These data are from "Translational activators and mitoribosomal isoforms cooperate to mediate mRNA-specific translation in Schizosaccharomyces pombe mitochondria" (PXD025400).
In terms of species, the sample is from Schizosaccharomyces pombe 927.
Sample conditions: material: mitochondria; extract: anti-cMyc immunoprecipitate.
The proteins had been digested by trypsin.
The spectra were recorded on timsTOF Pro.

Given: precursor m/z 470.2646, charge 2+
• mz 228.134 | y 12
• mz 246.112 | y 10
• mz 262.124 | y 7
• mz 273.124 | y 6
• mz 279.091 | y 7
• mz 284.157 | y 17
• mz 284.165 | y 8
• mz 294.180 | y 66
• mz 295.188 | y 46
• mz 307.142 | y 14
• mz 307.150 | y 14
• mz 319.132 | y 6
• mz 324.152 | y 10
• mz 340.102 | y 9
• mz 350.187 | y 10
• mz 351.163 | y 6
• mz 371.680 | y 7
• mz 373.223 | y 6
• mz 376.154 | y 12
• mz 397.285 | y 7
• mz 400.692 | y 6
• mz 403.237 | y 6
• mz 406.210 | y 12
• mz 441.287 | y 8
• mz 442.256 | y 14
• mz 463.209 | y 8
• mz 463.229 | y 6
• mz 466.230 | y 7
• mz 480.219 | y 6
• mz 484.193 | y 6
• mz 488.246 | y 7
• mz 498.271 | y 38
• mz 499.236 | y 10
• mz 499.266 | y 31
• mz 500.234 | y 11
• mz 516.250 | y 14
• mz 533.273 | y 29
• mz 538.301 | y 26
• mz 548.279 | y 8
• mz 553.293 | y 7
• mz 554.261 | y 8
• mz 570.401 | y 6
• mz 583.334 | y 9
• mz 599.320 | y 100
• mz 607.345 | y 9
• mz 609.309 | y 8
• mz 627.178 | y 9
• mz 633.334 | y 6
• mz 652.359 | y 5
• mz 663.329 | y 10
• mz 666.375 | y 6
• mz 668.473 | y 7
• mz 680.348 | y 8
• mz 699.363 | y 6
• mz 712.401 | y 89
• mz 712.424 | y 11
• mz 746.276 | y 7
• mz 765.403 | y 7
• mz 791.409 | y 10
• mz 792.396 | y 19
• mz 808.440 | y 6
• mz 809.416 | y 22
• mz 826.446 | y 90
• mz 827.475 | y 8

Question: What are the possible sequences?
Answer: LNLTGFFK, probability 99%

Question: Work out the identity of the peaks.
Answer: 294.180 -> y2, 498.271 -> y4, 599.320 -> y5, 712.401 -> y6, 826.446 -> y7, 228.134 -> b2, 808.440 -> y7-H2O, 809.416 -> y7-NH3

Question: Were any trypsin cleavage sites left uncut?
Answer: Zero missed sites.